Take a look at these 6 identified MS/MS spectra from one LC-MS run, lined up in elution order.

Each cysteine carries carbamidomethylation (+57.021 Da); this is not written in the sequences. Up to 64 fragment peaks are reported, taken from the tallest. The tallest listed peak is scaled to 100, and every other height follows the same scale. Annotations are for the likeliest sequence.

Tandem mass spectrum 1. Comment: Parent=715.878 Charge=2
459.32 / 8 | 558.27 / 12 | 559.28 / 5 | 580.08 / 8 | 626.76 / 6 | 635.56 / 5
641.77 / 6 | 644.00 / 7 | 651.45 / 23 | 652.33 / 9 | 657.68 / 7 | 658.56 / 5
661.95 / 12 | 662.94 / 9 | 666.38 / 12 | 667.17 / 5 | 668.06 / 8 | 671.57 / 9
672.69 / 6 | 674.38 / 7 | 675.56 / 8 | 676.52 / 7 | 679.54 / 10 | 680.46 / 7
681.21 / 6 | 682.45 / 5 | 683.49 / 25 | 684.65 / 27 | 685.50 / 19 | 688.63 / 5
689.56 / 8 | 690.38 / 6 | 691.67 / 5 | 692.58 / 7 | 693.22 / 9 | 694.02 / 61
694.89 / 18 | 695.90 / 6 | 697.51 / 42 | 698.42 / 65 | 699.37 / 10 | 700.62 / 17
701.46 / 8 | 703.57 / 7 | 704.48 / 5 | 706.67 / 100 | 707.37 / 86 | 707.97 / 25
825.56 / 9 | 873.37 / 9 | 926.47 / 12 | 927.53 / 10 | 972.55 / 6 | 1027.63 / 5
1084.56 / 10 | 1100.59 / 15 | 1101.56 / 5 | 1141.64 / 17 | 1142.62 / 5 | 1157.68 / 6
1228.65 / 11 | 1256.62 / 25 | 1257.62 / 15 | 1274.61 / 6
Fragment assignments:
459.32 → y4
558.27 → y5
559.28 → y5 13C
580.08 → y11(2+)
644.00 → y12(2+)
706.67 → parent-H2O(2+)
825.56 → y7-NH3
873.37 → b9
926.47 → y8-NH3
972.55 → b10
1027.63 → y9-NH3
1084.56 → y10-NH3
1100.59 → b11
1141.64 → y11-NH3
1142.62 → y11-NH3 13C
1157.68 → b12
1228.65 → a13
1256.62 → b13
1257.62 → b13 13C
Proposed peptides:
1. GSQGGTTQRVQGVR, secure
Calculated mass: 1429.7386 Da
Share of listed intensity explained: 31%
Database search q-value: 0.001
Residues whose order the peaks leave open: G1-S2, G4-R9

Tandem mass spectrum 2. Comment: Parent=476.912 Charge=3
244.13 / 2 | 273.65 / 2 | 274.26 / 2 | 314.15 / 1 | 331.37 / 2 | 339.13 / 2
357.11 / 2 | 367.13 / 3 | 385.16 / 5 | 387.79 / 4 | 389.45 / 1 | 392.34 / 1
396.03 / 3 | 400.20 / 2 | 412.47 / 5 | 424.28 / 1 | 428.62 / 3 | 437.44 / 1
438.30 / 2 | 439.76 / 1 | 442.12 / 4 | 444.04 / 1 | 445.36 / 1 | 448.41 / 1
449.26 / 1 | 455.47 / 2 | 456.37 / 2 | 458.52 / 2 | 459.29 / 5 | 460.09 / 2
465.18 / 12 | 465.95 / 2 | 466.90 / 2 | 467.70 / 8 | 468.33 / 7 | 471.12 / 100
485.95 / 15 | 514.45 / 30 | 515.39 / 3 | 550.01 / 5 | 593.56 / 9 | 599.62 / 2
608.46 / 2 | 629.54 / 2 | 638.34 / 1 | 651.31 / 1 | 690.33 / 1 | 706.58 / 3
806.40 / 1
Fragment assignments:
273.65 → y5(2+)
387.79 → y7(2+)
459.29 → b5
485.95 → y9(2+)
514.45 → y10(2+)
550.01 → y11(2+)
593.56 → y12(2+)
Proposed peptides:
1. QDSAGPVLDGARSR, secure
Calculated mass: 1427.7117 Da
Share of listed intensity explained: 26%
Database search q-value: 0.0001
Residues whose order the peaks leave open: Q1-D2, P6-V7, L8-D9, G10-R14

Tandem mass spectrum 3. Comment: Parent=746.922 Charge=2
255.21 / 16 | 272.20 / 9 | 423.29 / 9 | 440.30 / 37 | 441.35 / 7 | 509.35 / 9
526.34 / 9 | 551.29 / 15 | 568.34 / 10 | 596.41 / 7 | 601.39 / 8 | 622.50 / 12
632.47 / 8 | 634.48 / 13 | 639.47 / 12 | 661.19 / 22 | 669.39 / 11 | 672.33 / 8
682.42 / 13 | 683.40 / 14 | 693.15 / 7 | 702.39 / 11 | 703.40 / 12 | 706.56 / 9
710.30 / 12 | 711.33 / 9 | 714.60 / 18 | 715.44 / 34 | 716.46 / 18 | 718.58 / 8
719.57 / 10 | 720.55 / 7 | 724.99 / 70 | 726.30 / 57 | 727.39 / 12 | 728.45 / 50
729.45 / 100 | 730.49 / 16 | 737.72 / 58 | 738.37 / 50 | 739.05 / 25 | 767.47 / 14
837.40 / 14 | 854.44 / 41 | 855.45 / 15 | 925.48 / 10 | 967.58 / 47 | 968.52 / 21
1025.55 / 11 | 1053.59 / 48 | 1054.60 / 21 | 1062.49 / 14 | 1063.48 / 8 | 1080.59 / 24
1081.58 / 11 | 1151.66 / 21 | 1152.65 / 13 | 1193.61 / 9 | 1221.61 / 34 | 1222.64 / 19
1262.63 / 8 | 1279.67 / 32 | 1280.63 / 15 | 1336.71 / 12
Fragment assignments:
272.20 → y2
423.29 → y4-NH3
440.30 → y4
441.35 → y4 13C
509.35 → b5-NH3
526.34 → b5
551.29 → y5-NH3
568.34 → y5
622.50 → b6-NH3
639.47 → b6
669.39 → y6
718.58 → y13(2+)
726.30 → y7
727.39 → y7 13C
737.72 → parent-H2O(2+)
767.47 → b7
837.40 → y8-NH3
854.44 → y8
855.45 → y8 13C
925.48 → b9
967.58 → y9
968.52 → y9 13C
1025.55 → a10
1053.59 → b10
1054.60 → b10 13C
1080.59 → y10
1081.58 → y10 13C
1151.66 → y11
1152.65 → y11 13C
1221.61 → b12
1222.64 → b12 13C
1262.63 → y12-NH3
1279.67 → y12
1280.63 → y12 13C
Proposed peptides:
1. GRQALLQGTQPAPR, secure
Calculated mass: 1491.8270 Da
Share of listed intensity explained: 53%
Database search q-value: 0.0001
Residues whose order the peaks leave open: P11-A12, P13-R14

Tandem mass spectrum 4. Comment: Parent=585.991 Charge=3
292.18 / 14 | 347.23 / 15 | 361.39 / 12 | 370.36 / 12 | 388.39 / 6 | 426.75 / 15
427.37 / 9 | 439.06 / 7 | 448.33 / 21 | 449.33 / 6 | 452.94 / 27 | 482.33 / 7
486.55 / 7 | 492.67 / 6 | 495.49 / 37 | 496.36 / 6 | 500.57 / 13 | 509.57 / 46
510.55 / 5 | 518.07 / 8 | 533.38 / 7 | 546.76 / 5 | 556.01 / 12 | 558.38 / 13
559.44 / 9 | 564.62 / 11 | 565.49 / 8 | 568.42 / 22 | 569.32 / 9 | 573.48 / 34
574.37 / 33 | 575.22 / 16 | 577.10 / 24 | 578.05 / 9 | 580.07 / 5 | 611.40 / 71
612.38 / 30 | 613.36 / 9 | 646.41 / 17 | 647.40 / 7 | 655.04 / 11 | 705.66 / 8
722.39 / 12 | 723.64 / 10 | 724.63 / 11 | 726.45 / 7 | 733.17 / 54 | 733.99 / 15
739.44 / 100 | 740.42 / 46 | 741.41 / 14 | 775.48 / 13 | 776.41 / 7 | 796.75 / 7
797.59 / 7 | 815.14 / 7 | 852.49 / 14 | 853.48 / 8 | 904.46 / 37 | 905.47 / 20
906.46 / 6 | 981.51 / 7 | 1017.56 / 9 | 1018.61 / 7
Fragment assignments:
292.18 → b2
347.23 → y3
370.36 → y6(2+)
388.39 → b6(2+)
426.75 → y7(2+)
448.33 → y4
449.33 → y4 13C
452.94 → b7(2+)
482.33 → y8-H2O(2+)
509.57 → b8(2+)
533.38 → b4
556.01 → y9(2+)
573.48 → b9(2+)
580.07 → parent-H2O(3+)
611.40 → y5
646.41 → b5
647.40 → b5 13C
655.04 → b10(2+)
705.66 → b11(2+)
722.39 → y6-NH3
733.17 → y12(2+)
739.44 → y6
740.42 → y6 13C
775.48 → b6
776.41 → b6 13C
852.49 → y7
853.48 → y7 13C
904.46 → b7
905.47 → b7 13C
981.51 → y8
1017.56 → b8
1018.61 → b8 13C
Proposed peptides:
1. YQKLIEEIQYTSIK, secure
Calculated mass: 1754.9455 Da
Share of listed intensity explained: 63%
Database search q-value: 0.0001
Residues whose order the peaks leave open: Y1-Q2, K3-L4, S12-K14

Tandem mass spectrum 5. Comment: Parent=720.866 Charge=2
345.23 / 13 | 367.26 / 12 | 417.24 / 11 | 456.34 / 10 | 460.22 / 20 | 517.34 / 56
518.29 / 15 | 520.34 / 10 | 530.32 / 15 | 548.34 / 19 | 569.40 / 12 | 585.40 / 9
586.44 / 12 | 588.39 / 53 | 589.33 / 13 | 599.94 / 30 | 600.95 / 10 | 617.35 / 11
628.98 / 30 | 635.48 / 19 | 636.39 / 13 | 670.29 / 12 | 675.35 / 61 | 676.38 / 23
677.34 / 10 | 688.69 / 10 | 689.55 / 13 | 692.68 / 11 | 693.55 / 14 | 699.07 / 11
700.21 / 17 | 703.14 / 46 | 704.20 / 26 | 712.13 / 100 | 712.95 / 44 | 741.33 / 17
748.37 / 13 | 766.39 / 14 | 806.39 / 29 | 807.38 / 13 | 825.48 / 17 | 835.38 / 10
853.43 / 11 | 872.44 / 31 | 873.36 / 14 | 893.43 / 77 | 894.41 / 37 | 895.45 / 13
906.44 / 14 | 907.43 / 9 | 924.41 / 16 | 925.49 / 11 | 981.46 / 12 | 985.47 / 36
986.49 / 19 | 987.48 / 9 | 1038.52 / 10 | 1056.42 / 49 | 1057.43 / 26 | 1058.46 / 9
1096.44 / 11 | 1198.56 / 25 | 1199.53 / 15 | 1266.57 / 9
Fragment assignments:
345.23 → y3
367.26 → b4-H2O
460.22 → y4
517.34 → y5
518.29 → y5 13C
520.34 → a5
530.32 → b5-H2O
548.34 → b5
585.40 → y11(2+)
588.39 → y6
589.33 → y6 13C
617.35 → b6-H2O
628.98 → y12(2+)
635.48 → b6
675.35 → y7
676.38 → y7 13C
712.13 → parent-H2O(2+)
748.37 → b7-H2O
766.39 → b7
806.39 → y8
807.38 → y8 13C
835.38 → b8-H2O
853.43 → b8
893.43 → y9
894.41 → y9 13C
906.44 → b9-H2O
907.43 → b9-H2O 13C
924.41 → b9
925.49 → b9 13C
981.46 → b10
1038.52 → y10-H2O
1056.42 → y10
1057.43 → y10 13C
1096.44 → b11
1266.57 → b13
Proposed peptides:
1. ALSLYSMSAGDGLR, probable
Calculated mass: 1439.7079 Da
Share of listed intensity explained: 62%
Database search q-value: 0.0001
Residues whose order the peaks leave open: A1-L2, G12-L13

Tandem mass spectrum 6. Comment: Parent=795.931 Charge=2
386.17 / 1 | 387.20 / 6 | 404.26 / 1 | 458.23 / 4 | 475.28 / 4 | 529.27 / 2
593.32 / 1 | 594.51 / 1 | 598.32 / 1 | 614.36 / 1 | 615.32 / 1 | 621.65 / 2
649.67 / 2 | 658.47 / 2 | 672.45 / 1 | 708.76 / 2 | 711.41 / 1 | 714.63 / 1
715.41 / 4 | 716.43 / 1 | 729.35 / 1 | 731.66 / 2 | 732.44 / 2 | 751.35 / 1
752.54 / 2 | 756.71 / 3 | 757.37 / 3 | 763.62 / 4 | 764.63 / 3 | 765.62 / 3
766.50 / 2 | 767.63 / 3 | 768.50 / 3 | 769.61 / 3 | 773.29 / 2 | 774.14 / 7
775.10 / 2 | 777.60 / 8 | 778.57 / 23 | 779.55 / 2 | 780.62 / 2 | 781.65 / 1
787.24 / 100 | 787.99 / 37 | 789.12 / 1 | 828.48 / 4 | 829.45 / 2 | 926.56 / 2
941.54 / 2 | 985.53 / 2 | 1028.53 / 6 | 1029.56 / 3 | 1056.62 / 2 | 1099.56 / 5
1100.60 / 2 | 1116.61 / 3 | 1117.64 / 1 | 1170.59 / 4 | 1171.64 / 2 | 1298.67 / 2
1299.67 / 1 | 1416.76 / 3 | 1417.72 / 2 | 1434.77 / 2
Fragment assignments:
387.20 → b3-NH3
658.47 → y12(2+)
715.41 → y6-NH3
716.43 → y6-NH3 13C
732.44 → y6
787.24 → parent-H2O(2+)
828.48 → y7-NH3
829.45 → y7-NH3 13C
941.54 → y8-NH3
1028.53 → y9-NH3
1029.56 → y9-NH3 13C
1170.59 → y11-NH3
1171.64 → y11-NH3 13C
1298.67 → y12-NH3
1299.67 → y12-NH3 13C
1416.76 → b13
1417.72 → b13 13C
Proposed peptides:
1. QFQAASLLTRGWGR, secure
Calculated mass: 1589.8427 Da
Share of listed intensity explained: 47%
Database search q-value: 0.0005
Residues whose order the peaks leave open: Q1-F2, Q3-L8, T9-G13

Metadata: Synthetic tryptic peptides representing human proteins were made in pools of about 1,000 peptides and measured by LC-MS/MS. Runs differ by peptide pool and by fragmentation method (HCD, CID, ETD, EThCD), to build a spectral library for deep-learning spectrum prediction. Sample conditions: run type: standard; material: synthetic tryptic peptide pool. For these measurements the instrument was Orbitrap Fusion ETD and fragmentation was done by CID. Fragment tolerance: 0.5 m/z. These are synthetic peptides, not a digest.